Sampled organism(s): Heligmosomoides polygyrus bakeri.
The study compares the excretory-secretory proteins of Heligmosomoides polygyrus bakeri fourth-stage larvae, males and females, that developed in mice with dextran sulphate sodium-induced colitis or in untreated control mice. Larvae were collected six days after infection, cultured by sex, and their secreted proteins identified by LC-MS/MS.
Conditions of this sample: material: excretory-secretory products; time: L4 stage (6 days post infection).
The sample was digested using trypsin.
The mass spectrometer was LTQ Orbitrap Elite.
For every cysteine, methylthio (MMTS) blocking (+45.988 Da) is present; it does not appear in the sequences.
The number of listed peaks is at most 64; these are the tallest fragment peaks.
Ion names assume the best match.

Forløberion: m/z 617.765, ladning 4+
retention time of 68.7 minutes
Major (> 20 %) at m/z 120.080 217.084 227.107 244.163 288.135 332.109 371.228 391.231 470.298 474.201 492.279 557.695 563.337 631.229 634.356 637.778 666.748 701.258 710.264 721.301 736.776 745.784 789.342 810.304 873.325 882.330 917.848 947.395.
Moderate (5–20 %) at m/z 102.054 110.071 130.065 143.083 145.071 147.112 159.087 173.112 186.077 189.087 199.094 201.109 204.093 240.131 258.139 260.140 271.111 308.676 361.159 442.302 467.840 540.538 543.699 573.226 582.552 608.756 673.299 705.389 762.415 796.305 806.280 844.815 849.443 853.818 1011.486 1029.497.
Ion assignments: 147.11 [y1 +K], 244.16 [y2 +P], 391.23 [y3 +F], 492.28 [y4 +T], 634.36 [y6 +AA], 705.39 [y7 +A], 762.42 [y8 +G], 849.44 [y9 +S], 557.70 [b9^2], 631.23 [b10^2 +F], 666.75 [b11^2 +A], 710.26 [b12^2 +S], 745.78 [b13^2 +A], 810.30 [b14^2 +E], 540.54 [b14^3], 853.82 [b15^2 +S], 882.33 [b16^2 +G], 917.85 [b17^2 +A], 308.68 [y6-H2O^2], 701.26 [b12-H2O^2], 736.78 [b13-H2O^2], 844.82 [b15-H2O^2], 873.33 [b16-H2O^2], 143.08 [internal-AA], 189.09 [internal-ES-CO], 217.08 [internal-ES], 102.05 [immonium E], 110.07 [immonium H], 120.08 [immonium F]
Peptide call: (+42.01)-ADEHHDDDHFASAESGAAATFPK [99%]
PTMs: acetylation on the N-terminus; Elemental formula: C105H146N30O40; Calculated mass: 2467.0313 Da; Matched intensity: 56%; Protein: Eukaryotic translation initiation factor 5A (HPBE_LOCUS11751, A0A183FUA7); Location: 2-24; Species: Heligmosomoides polygyrus